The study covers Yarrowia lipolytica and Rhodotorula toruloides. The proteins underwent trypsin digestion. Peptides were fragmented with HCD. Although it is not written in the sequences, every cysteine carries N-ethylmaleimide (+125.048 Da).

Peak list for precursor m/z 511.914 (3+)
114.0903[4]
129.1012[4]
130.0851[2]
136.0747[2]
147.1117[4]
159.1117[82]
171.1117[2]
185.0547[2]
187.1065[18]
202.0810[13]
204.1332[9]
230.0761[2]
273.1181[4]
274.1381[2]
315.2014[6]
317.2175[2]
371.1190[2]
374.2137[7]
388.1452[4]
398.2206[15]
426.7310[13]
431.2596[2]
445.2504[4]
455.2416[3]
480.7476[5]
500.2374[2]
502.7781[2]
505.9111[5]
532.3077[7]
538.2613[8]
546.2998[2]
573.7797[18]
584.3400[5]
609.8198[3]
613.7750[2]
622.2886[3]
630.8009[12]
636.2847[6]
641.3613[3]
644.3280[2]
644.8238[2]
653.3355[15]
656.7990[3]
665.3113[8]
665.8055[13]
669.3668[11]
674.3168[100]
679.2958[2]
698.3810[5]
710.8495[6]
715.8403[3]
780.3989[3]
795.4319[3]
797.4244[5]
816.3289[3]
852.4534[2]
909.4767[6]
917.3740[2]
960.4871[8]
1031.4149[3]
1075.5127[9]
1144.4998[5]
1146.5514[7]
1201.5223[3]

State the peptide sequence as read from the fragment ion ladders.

The precursor m/z of 511.914 at charge 3+ translates to a neutral mass of 1532.720 Da.

y ladder (C-terminus first), start = water + proton (19.018):
y1 147.1117: +128.0939 = K
y2 204.1332: +57.0215 = G
y3 317.2175: +113.0843 = L/I
y4 431.2596: +114.0421 = N
y5 532.3077: +101.0481 = T
y6 669.3668: +137.0591 = H
y7 797.4244: +128.0576 = Q
y8 960.4871: +163.0627 = Y
y9 1075.5127: +115.0256 = D
y10 1146.5514: +71.0387 = A
MH+ exceeds the last y ion by 387.18, corresponding to a gap, not read here

Beginning at a proton (1.007), read the b ions from the N-terminus:
b? 187.1065: +186.0992 = perhaps W, or S + V (order unknown)
b? 274.1381: +87.0316 = S

Given the precursor mass, the b ion at 274.1381 and the y ion at 1146.5514 break bonds that are 114.05 apart: N

These singly charged ions give only part of the sequence: [186.0992]SNADYQHTNLGK. Each L may be isoleucine.

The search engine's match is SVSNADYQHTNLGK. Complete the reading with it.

186.0992: SV, 186.100 by calculation
The peptide's calculated mass is 1532.722 Da.

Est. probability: 0.99
Identified fragments: y12²⁺ (674.3168) | y3²⁺ (159.1117) | y10²⁺ (573.7797) | b2 (187.1065) | b12²⁺ (665.8055) | internal SN (202.0810) | y11²⁺ (630.8009) | y6 (669.3668) | y9 (1075.5127) | y2 (204.1332) | y12-H2O²⁺ (665.3113) | y8 (960.4871) | y9²⁺ (538.2613) | y10 (1146.5514) | y5 (532.3077) | y7 (797.4244) | y8²⁺ (480.7476) | precursor-H2O³⁺ (505.9111) | y1-H2O (129.1012) | internal SNAD (388.1452) | y1 (147.1117) | internal SNA (273.1181) | y11-NH3²⁺ (622.2886) | b12-H2O²⁺ (656.7990) | y7-NH3 (780.3989) | y3 (317.2175) | y4 (431.2596) | b3 (274.1381) | internal LG (171.1117) | immonium Y (136.0747) | y1-NH3 (130.0851)